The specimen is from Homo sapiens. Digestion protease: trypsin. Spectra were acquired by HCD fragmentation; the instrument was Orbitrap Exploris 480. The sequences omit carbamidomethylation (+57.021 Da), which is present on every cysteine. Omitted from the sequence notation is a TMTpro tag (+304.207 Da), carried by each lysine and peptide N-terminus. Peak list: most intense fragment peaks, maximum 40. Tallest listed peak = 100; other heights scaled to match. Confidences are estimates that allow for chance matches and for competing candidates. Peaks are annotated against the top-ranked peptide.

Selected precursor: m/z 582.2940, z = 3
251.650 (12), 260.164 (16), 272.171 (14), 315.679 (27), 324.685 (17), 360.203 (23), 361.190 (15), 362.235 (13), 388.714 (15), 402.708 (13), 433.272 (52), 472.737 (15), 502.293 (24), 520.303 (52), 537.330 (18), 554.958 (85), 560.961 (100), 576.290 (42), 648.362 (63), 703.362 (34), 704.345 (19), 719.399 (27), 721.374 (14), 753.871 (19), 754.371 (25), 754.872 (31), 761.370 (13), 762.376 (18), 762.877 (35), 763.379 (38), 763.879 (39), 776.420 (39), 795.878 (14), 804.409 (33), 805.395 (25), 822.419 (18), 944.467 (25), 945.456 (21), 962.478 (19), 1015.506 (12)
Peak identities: -
Potential peptides: no confident match
Measured neutral mass: 1743.860 Da